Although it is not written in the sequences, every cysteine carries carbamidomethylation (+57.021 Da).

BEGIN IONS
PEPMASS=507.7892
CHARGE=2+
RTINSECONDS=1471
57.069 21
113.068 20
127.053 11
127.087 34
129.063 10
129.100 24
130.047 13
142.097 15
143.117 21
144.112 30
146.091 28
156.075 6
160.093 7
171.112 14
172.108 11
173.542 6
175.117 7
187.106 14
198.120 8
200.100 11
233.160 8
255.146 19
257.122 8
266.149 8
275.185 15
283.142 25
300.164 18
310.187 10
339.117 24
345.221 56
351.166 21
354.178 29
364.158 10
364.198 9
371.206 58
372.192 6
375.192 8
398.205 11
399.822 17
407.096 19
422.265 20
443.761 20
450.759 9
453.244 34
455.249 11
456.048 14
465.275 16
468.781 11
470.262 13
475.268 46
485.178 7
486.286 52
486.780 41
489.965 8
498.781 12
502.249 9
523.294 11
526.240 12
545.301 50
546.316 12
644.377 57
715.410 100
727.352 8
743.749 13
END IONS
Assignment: AGK(carb)AVAEAVR - more likely than not, 65%; alternatively (carb)-AGKAVAEAVR - less likely, 25%
These differ only in where the modification sits.
Identified fragments under the best match: 129.063 = b2 | 175.117 = y1 | 283.142 = b3-NH3 | 300.164 = b3 | 345.221 = y3 | 354.178 = b4-NH3 | 371.206 = b4 | 443.761 = y8++ | 453.244 = b5-NH3 | 470.262 = b5 | 498.781 = precursor-H2O++ | 523.294 = b6-H2O | 545.301 = y5 | 644.377 = y6 | 715.410 = y7

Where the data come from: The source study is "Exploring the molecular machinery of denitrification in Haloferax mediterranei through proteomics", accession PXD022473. organism=Haloferax mediterranei ATCC 33500. Conditions of this sample: strain: R-4 (ATCC 33500); material: membrane fraction (detergent micelles); genotype: wild type; treatment: anaerobic with 50 mM nitrate (denitrifying); time: 6 days anaerobic incubation; medium: 20% salt water with 0.5% yeast extract; extract: Triton X-100 solubilised membrane proteins; method: reversed-phase peptide LC, positive ESI QTOF, Auto MS/MS. Digest: trypsin. Precursor fragmentation: CID.